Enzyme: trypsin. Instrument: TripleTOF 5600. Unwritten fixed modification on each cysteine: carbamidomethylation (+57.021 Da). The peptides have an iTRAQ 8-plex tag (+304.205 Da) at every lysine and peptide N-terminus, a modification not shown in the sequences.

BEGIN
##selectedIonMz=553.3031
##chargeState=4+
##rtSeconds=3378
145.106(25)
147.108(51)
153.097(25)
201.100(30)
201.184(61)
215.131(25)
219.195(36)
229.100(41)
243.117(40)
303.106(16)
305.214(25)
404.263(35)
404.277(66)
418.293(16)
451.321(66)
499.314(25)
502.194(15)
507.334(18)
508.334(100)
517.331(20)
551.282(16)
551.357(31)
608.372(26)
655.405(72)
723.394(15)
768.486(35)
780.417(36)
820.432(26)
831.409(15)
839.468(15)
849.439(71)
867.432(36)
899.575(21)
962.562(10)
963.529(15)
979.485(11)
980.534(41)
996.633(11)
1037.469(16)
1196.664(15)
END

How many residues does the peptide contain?
It contains 15 residues.

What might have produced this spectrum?
VFGDGSLFSPMLFGK 99%

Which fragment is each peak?
y2 (508.334), y3 (655.405), b6-18 (849.439), b1 (404.277), y1 (451.321), internal-PM (229.100), b7 (980.534), b5 (780.417), y4 (768.486), b2 (551.357), b3 (608.372), cleaved tag (305.214), b4 (723.394)

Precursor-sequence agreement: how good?
Calc. m/z 553.3089, error -10.6 ppm.

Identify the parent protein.
SHSP domain-containing protein (Ahy_B08g093129, A0A444Y5B8), residues 43 to 57 (not unique: other genes encoding it, 1).

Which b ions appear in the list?
b1, b2, b3, b4, b5 and b7.

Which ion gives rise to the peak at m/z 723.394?
Assignment for m/z 723.394: b4, i.e. the first 4 residues (VFGD), charge 1+.